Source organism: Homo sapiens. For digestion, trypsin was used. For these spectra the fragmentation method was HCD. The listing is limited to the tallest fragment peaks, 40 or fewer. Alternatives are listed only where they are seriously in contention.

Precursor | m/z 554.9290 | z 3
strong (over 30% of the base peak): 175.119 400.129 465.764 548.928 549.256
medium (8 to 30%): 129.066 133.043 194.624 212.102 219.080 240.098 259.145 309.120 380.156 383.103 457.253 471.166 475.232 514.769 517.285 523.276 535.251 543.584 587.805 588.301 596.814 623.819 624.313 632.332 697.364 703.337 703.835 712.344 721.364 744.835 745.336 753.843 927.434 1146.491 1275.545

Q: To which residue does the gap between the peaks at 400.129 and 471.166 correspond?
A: Gap: 71.037 | Match: alanine (A) | Residue mass: 71.037

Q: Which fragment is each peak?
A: 175.119 (y1 +R) | 194.624 (y3++ +GR) | 517.285 (y4 +E) | 259.145 (y4++) | 465.764 (y7++ +RKE) | 523.276 (y8++ +D) | 596.814 (y9++ +F) | 632.332 (y10++ +A) | 712.344 (y11++ +C[Carbamidomethyl]) | 475.232 (y11+++) | 240.098 (b2 +[Gln->pyro-Glu]-QQ) | 400.129 (b3 +C[Carbamidomethyl]) | 471.166 (b4 +A) | 1146.491 (b9) | 1275.545 (b10 +E) | 744.835 (b12++ +GR) | 457.253 (y7-NH3++) | 514.769 (y8-NH3++) | 587.805 (y9-H2O++) | 588.301 (y9-NH3++) | 623.819 (y10-NH3++) | 703.337 (y11-H2O++) | 703.835 (y11-NH3++) | 383.103 (b3-NH3) | 212.102 (a2) | 548.928 (prec-H2O+++) | 549.256 (prec-NH3+++) | 133.043 (imm C(cam)) | 745.336 (b12++ iso1)

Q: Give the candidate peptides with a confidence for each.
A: [Gln->pyro-Glu]-QQC[Carbamidomethyl]AFDRKEEGRR (prob. 0.99)